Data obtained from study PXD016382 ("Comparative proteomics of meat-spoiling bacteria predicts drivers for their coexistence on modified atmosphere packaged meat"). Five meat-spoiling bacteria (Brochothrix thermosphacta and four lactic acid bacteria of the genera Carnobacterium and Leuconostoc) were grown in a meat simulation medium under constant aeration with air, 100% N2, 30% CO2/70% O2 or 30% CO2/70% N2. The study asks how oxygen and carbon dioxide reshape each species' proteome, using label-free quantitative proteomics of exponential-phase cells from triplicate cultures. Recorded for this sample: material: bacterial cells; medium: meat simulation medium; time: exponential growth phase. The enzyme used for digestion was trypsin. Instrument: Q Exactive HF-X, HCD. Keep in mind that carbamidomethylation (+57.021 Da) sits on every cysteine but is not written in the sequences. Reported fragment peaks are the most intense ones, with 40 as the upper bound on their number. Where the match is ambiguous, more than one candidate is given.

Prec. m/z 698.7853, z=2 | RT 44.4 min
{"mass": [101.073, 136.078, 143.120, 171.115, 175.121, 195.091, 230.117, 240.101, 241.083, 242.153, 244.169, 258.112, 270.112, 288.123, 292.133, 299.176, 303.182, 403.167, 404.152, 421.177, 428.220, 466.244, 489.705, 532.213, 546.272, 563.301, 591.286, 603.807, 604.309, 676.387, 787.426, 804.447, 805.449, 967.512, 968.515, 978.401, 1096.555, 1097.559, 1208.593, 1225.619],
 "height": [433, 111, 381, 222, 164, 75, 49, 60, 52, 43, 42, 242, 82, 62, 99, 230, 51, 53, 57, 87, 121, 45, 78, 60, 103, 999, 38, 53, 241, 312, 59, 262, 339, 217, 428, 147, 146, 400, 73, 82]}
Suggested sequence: GTEMPCGWMGDR (90%)
Theoretical neutral mass: 1395.5370 Da
Protein: VOC family protein (RAK27_11025, A0AAW9K679)
Taxon: Carnobacterium maltaromaticum
Residues the ladder does not order: G1-E3, P5-D11
Fragment assignments: {"175.121": "y1+", "270.112": "b3-H2O+", "288.123": "b3+", "489.705": "y8++", "978.401": "y8+"}